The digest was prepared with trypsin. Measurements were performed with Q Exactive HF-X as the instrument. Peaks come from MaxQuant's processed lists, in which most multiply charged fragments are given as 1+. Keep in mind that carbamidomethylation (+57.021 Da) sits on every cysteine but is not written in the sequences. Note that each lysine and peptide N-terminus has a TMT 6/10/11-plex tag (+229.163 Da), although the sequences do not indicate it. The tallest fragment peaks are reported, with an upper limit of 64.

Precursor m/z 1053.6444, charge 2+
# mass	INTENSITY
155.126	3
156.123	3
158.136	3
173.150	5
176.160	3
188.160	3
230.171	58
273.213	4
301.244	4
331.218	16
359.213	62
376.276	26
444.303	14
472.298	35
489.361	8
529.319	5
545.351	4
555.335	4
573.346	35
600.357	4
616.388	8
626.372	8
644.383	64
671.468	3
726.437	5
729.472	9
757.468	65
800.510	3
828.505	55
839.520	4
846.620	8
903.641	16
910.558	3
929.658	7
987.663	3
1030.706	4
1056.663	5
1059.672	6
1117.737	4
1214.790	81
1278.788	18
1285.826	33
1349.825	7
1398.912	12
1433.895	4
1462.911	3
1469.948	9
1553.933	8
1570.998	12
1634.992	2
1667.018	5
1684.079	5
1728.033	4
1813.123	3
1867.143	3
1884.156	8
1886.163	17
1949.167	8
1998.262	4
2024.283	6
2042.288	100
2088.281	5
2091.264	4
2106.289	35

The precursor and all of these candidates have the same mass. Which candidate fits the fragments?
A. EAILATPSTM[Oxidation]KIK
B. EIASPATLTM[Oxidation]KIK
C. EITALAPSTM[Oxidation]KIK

Option C, EITALAPSTM[Oxidation]KIK.

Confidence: 0.99
Peak annotations:
  230.17 cleaved tag
  331.22 a1
  359.21 b1
  376.28 y1
  444.30 a2
  472.30 b2
  489.36 y2
  545.35 a3
  555.34 b3-H2O
  573.35 b3
  616.39 a4
  626.37 b4-H2O
  644.38 b4
  729.47 a5
  757.47 b5
  800.51 a6
  828.51 b6
  846.62 y3
  929.66 y4-CH4SO
  1030.71 y5-CH4SO
  1117.74 y6-CH4SO
  1214.79 y7-CH4SO
  1278.79 y7
  1285.83 y8-CH4SO
  1349.83 y8
  1398.91 y9-CH4SO
  1462.91 y9
  1469.95 y10-CH4SO
  1553.93 b11-CH4SO
  1571.00 y11-CH4SO
  1634.99 y11
  1667.02 b12-CH4SO
  1684.08 y12-CH4SO
  2106.29 parent